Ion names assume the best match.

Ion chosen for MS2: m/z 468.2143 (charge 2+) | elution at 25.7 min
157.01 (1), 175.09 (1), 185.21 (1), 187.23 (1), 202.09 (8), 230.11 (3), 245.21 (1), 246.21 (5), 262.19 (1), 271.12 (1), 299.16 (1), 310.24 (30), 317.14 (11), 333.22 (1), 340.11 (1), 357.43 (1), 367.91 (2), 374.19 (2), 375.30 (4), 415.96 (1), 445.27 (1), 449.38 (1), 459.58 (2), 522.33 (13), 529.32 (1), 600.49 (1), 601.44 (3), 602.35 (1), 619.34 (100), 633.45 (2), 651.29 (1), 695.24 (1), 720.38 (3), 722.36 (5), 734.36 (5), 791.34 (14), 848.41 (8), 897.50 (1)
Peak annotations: 619.34 is y5; 310.24 is y5 2+; 791.34 is y7; 522.33 is y4; 317.14 is b4; 202.09 is b3; 848.41 is y8; 246.21 is y2; 734.36 is y6; 375.30 is y3; 601.44 is y5-H2O
Ranked matches:
- SGGDPFEAR [secure]
Calculated mass: 934.4145 Da
Share of listed intensity explained: 83%
Observed mass: 934.414 Da
Order taken from the database: A8-R9

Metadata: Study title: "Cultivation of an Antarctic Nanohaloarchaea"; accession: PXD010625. Sample details: run type: fraction series; organism: Candidatus Nanohaloarchaeum antarcticus with Halorubrum lacusprofundi (enrichment co-culture); material: cells (whole cell protein extract); extract: SDS-PAGE gel slice, in-gel trypsin digest; fraction: gel slice 95-175 kDa. Cleaved with trypsin. Instrument for these spectra: Orbitrap Fusion Lumos. MS2 resolution: low (0.5 m/z tolerance).